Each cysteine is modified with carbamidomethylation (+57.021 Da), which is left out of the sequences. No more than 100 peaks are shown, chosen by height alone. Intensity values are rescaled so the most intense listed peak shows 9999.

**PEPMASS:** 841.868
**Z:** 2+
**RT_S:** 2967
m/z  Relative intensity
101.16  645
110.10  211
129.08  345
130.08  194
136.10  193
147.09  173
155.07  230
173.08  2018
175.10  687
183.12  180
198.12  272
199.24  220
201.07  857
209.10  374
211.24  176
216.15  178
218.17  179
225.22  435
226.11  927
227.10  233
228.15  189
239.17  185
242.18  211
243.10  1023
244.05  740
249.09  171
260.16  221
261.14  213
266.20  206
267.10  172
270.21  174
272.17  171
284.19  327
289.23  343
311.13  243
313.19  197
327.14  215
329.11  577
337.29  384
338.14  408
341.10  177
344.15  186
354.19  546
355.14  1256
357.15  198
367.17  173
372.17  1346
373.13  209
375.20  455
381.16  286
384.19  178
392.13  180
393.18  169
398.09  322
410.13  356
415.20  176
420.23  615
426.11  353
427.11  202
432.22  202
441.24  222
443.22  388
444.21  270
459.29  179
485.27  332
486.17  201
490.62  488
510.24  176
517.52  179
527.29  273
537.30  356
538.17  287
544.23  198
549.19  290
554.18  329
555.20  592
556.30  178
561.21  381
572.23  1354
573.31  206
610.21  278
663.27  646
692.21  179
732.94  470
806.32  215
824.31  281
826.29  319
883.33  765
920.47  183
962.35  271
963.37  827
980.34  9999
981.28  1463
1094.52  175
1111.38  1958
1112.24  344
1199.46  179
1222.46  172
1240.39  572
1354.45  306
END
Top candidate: SIQNEMPGYNEMNR (prob. 99%)
Mods: none; Calculated mass: 1681.7188 Da; Matched intensity: 54%; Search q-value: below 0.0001; Measured neutral mass: 1681.721 Da; Residues whose order the peaks leave open: S1-I2
Peak labels: y(1) = 175.10 | y(2) = 289.23 | y(3) = 420.23 | y(4) = 549.19 | y(5) = 663.27 | y(6) = 826.29 | y(7) = 883.33 | y(8) = 980.34 | y(9) = 1111.38 | y(10) = 1240.39 | y(11) = 1354.45 | b(2) = 201.07 | b(3) = 329.11 | b(4) = 443.22 | b(5) = 572.23 | y(8)-H2O = 962.35 | y(8)-NH3 = 963.37 | b(3)-H2O = 311.13 | b(4)-NH3 = 426.11 | b(5)-H2O = 554.18 | b(5)-NH3 = 555.20 | a(2) = 173.08 | b(5)-NH3 M+1 = 556.30 | b(5) M+1 = 573.31 | y(8) M+1 = 981.28 | y(9) M+1 = 1112.24

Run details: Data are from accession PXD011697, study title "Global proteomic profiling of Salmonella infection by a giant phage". Organism: Salmonella phage SPN3US. The study asks whether mass spectrometry can characterise the proteome of the giant Salmonella phage SPN3US during liquid infection of Salmonella Typhimurium. Cultures were infected with phage or mock-infected with buffer and sampled at several time points after infection. Whole-cell proteins were separated by SDS-PAGE and each lane was cut into slices for LC-MS/MS. The sample: material: cells; medium: M9CA medium with glucose. Protein digestion was performed with trypsin. The mass spectrometer was Orbitrap Fusion Lumos. Fragment masses are of low resolution, good to about 0.5 m/z.